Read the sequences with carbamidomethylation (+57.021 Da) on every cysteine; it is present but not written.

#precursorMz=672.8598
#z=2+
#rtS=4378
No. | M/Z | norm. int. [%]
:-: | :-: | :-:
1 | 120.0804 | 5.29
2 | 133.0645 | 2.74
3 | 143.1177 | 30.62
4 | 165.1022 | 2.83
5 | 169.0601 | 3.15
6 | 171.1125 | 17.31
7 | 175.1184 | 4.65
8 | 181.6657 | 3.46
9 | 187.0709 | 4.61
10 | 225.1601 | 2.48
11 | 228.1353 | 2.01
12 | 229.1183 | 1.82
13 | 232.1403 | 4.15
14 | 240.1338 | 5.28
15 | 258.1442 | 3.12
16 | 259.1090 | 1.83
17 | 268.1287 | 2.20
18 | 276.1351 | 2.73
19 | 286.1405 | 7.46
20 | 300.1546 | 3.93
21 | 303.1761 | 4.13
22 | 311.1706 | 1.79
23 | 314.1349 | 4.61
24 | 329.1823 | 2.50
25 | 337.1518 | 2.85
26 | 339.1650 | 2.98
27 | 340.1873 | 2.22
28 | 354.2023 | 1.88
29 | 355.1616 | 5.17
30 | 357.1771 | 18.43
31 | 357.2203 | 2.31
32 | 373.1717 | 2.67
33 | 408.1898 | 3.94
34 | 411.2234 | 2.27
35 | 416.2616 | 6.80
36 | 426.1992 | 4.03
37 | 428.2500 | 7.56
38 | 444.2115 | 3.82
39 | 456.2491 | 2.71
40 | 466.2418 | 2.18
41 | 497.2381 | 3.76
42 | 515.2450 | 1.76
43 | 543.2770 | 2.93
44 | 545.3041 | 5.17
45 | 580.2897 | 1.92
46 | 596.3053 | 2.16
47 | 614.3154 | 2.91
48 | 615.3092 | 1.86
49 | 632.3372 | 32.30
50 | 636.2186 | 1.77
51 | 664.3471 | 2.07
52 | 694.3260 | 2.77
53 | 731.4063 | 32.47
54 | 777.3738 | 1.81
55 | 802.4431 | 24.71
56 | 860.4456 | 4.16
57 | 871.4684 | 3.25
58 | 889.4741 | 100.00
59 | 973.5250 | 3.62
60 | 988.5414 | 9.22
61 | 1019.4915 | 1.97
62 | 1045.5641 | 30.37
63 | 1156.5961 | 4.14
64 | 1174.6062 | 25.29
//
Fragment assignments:
- y9+, 889.4741
- y7+, 731.4063
- y6+, 632.3372
- a2+, 143.1177
- y11+, 1045.5641
- y12+, 1174.6062
- y8+, 802.4431
- b4+, 357.1771
- b2+, 171.1125
- y10+, 988.5414
- a5+, 428.2500
- VEG internal, 286.1405
- y4+, 416.2616
- VSA-H2O internal, 240.1338
- y5+, 545.3041
- y1+, 175.1184
- EG internal, 187.0709
- y2+, 232.1403
- y12-H2O+, 1156.5961
- y3+, 303.1761
- b3+, 300.1546
- y9-H2O+, 871.4684
- EG-H2O internal, 169.0601
- VSA internal, 258.1442
- b4-H2O+, 339.1650
- b6+, 543.2770
- b7+, 614.3154
- b5+, 456.2491
- EGVS internal, 373.1717
- a4+, 329.1823
- VEG-H2O internal, 268.1287
- b7-H2O+, 596.3053
- parent-NH3++, 664.3471
- y6-NH3+, 615.3092
- VE internal, 229.1183
Call: AVEGVSAVSELAGR
Conf.: near certain
Could also be: none
Mods: none
Molecular formula: C56H97N17O21
Calculated monoisotopic mass: 1343.7045 Da
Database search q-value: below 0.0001
Taxon: Mycobacterium tuberculosis
Residues the ladder does not order: A1-V2

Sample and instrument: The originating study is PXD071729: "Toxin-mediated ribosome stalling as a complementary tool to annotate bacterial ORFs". The specimen is from Mycobacterium tuberculosis H37Rv. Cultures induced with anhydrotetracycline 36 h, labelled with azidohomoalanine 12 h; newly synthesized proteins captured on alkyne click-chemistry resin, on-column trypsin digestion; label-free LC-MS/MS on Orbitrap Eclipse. Cleavage enzyme: trypsin. Instrument used: Orbitrap Eclipse.